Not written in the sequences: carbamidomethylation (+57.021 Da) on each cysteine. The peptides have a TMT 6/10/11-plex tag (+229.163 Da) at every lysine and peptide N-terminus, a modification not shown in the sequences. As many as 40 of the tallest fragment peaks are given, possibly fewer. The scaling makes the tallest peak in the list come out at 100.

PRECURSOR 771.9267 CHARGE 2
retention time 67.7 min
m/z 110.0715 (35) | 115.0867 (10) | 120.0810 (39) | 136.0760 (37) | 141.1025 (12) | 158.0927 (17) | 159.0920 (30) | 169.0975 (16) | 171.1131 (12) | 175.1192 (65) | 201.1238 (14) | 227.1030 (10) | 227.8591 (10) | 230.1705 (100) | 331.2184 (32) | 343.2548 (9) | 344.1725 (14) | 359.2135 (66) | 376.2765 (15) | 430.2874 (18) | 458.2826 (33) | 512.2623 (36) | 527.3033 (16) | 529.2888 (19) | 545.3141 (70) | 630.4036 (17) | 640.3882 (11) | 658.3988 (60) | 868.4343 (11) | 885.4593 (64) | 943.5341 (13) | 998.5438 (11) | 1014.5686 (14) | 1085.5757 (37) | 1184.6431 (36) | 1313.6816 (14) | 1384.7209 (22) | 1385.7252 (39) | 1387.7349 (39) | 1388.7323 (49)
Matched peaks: 175.12 y1, 529.29 y4, 885.46 y8, 998.54 y9, 1085.58 y10, 1184.64 y11, 359.21 b1, 458.28 b2, 545.31 b3, 658.40 b4, 943.53 b7, 1014.57 b8, 158.09 y1-NH3, 344.17 y2-NH3, 512.26 y4-NH3, 868.43 y8-NH3, 527.30 b3-H2O, 640.39 b4-H2O, 331.22 a1, 430.29 a2, 630.40 a4, 141.10 int. AP-CO, 169.10 int. AP, 201.12 int. SL, 159.09 immonium W, 230.17 whole tag
Proposed sequence: EVSLPTSAPAWR, probability 0.99
Modifications: only the fixed ones
Elemental formula: C67[13C]4H112N17[15N]O20
Monoisotopic mass: 1541.8405 Da
Precursor error: -1.1 ppm
Explained intensity: 71%
Cleavages seen: 7 of 11
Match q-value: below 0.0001
Taxon: Drosophila melanogaster

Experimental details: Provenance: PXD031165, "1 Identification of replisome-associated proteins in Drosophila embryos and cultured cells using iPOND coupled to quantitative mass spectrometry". Organism: Drosophila melanogaster. iPOND (isolation of proteins on nascent DNA) coupled to TMT quantitative proteomics was used to identify replication fork-associated proteins in post-MZT Drosophila embryos and cultured S2 cells. EdU pulse-labelled samples were compared with thymidine chase controls across biological replicates multiplexed in one TMT experiment per system. Experimental condition: extract: iPOND streptavidin pull-down of EdU-labelled nascent chromatin; multiplexed conditions: EdU pulse and thymidine chase replicates. The proteins were cleaved with trypsin. The peptide ions were fragmented by HCD.